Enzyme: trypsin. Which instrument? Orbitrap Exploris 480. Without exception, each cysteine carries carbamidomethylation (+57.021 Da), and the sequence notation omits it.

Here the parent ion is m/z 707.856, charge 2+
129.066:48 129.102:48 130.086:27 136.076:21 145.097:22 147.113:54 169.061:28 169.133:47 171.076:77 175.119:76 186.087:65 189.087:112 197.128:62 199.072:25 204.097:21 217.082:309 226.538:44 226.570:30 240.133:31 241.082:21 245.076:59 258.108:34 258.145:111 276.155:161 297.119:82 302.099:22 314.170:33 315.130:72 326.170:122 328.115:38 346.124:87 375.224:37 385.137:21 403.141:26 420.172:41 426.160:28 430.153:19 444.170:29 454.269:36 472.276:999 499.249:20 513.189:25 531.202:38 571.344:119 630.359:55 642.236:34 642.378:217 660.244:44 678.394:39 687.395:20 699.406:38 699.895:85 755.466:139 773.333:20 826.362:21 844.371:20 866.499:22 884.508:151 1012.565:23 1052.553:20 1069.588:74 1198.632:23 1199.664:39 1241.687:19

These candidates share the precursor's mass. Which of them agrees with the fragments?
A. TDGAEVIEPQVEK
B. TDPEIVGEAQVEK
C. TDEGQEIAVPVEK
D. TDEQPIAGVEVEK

C, namely TDEGQEIAVPVEK. b and y ions matched to peaks: 5 for A, 5 for B, 18 for C and 7 for D.

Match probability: 99%
Marked peaks: 147.113: y1, 276.155: y2, 375.224: y3, 472.276: y4, 571.344: y5, 642.378: y6, 755.466: y7, 884.508: y8, 1012.565: y9, 1069.588: y10, 1198.632: y11, 217.082: b2, 346.124: b3, 403.141: b4, 531.202: b5, 660.244: b6, 773.333: b7, 844.371: b8, 129.102: y1-18, 130.086: y1-17, 258.145: y2-18, 454.269: y4-18, 866.499: y8-18, 1052.553: y10-17, 199.072: b2-18, 328.115: b3-18, 385.137: b4-18, 513.189: b5-18, 642.236: b6-18, 826.362: b8-18, 189.087: a2, 169.133: int. VP-28, 186.087: int. GQ, 197.128: int. VP, 245.076: int. DE, 258.108: int. QE, 297.119: int. EGQ-18, 302.099: int. DEG, 314.170: int. EIA, 315.130: int. EGQ, 326.170: int. PVE, 430.153: int. DEGQ, 444.170: int. EGQE